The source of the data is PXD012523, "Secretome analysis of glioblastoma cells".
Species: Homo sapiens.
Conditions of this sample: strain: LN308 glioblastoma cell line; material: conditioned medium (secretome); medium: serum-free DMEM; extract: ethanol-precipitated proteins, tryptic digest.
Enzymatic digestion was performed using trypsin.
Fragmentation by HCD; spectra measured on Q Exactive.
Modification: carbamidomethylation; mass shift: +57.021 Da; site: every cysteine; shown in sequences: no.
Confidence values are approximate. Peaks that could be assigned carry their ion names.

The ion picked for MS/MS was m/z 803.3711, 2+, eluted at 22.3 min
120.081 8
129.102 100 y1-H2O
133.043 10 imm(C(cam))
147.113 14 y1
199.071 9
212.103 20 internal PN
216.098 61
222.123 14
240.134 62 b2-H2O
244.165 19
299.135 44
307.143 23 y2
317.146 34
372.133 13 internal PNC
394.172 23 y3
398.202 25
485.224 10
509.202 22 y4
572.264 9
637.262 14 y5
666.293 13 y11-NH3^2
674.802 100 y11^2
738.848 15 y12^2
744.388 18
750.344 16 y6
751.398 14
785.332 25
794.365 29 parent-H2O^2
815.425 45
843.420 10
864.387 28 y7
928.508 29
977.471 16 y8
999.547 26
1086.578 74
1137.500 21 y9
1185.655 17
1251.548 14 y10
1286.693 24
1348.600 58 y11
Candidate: EKPNCLNLQDSCK
Chance of being right: 0.99
Molecular formula: C64H108N20O24S2
Theoretical neutral mass: 1604.7287 Da
Error: -0.6 ppm
Explained intensity: 54%
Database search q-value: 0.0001
From protein: GDNF family receptor alpha-1 (GFRA1, P56159)
Position in protein: 239-251
Protein's organism: Homo sapiens
Neutral mass: 1604.728 Da
Order not shown by the fragments: none